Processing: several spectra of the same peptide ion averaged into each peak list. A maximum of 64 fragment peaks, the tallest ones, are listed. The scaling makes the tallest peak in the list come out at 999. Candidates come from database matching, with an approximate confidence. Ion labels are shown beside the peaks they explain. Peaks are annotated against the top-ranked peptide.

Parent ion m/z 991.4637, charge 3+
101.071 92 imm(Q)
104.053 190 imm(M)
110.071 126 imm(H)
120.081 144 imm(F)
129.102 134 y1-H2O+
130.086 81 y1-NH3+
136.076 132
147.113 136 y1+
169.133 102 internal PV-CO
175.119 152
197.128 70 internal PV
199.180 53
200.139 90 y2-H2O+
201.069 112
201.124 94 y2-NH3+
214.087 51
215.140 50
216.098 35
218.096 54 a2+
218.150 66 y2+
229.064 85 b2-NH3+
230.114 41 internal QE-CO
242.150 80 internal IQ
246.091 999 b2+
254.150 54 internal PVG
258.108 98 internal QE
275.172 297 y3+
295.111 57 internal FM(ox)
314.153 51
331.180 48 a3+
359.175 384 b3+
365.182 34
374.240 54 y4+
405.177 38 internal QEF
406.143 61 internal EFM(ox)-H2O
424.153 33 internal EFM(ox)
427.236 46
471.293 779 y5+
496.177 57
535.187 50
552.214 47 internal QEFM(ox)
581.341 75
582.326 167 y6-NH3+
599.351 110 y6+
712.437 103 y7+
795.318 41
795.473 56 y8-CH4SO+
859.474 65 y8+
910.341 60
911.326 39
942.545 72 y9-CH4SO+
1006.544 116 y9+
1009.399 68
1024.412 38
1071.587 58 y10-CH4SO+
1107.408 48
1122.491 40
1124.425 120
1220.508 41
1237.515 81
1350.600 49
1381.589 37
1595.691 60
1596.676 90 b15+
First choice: MNIIN(deam)GGEHADNN(deam)VDIQEFM(ox)IQPVGAK (45%); else MNIIN(deam)GGEHADN(deam)NVDIQEFM(ox)IQPVGAK (35%); else MNIINGGEHADN(deam)N(deam)VDIQEFM(ox)IQPVGAK (10%)
Localization is not certain.
Protein: Enolase (eno, P0A6P9)

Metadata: The material is from Escherichia coli. Ions fragmented via HCD.